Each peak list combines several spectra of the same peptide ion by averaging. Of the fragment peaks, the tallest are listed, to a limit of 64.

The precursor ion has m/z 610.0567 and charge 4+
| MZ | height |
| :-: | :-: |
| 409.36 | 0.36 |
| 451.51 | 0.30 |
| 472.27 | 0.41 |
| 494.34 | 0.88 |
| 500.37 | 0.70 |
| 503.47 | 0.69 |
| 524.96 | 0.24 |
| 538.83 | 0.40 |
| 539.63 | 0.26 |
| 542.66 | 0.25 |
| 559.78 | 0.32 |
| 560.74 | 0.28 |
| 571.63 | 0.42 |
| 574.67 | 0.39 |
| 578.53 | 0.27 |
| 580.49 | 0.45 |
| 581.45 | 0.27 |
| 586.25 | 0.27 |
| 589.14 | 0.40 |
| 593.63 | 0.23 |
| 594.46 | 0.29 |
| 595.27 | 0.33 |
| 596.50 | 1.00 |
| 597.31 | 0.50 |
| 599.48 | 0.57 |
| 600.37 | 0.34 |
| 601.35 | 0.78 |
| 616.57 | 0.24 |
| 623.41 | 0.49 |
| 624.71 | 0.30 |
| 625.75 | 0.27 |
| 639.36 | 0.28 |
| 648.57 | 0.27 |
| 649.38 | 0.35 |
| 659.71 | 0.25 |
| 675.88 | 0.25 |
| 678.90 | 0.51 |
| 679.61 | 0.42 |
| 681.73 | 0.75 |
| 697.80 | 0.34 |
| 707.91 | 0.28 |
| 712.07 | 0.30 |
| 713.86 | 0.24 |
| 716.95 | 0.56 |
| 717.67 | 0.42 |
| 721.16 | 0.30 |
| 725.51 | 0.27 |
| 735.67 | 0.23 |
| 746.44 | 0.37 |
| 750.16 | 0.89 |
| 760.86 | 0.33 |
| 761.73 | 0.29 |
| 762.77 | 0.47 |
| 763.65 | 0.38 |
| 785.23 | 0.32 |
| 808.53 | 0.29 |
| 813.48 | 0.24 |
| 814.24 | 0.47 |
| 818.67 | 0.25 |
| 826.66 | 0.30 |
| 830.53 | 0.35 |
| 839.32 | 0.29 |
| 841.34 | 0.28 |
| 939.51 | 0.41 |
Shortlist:
#1 (+304.21)-GSFETIHIQDSTGHEFATR, very high, 99%
PTMs: an iTRAQ 8-plex tag on the N-terminus
Molecular formula: C99[13C]7H161N30[15N]O35
Calculated monoisotopic mass: 2436.1977 Da
Share of listed intensity explained: 31%
Order not fixed by the main ion series: G1-F3, S11-H14, F16-R19
Peak annotations: 494.34: y4 | 623.41: y5 | 503.47: y9++ | 624.71: y11++ | 681.73: y12++ | 750.16: y13++ | 596.50: b3 | 725.51: b4 | 826.66: b5 | 939.51: b6 | 659.71: b9++ | 716.95: b10++ | 808.53: b5-H2O | 597.31: b3 isotope

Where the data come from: In terms of species, the sample is from Arabidopsis thaliana. Ion dissociation was performed by CID. MS2 resolution: low (0.5 m/z tolerance).